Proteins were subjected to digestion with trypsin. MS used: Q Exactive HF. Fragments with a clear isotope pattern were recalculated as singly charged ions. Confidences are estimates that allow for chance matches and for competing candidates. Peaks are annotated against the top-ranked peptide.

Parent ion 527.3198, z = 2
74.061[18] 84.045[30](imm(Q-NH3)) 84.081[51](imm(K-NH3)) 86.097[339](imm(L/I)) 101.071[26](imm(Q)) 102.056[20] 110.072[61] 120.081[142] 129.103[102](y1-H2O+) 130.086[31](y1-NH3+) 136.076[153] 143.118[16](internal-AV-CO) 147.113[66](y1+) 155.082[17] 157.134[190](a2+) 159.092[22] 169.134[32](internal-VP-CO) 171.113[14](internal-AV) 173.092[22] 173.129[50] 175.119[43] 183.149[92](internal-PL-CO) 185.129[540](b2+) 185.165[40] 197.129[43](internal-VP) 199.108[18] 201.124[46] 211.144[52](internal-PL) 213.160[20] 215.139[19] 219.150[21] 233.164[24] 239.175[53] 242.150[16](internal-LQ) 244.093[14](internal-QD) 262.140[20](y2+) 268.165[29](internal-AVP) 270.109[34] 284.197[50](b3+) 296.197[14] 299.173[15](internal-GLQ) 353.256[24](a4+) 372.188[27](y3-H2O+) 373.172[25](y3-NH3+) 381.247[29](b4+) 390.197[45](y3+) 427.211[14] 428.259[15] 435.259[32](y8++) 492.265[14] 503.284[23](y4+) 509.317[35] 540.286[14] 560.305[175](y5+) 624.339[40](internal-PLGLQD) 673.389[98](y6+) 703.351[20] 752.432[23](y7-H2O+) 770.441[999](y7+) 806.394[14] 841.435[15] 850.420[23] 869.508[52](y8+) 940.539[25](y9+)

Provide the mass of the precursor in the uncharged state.
A neutral mass of 1052.625 Da follows from (m/z − 1.00728) × 2.

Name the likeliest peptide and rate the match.
#1 LAVPLGLQDK (0.99)

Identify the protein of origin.
Importin N-terminal domain-containing protein (SMACR_02551, A0A8S8ZGY0), residues 101 to 110.

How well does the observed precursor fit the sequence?
Error in ppm: +1.9 (calculated m/z 527.3188).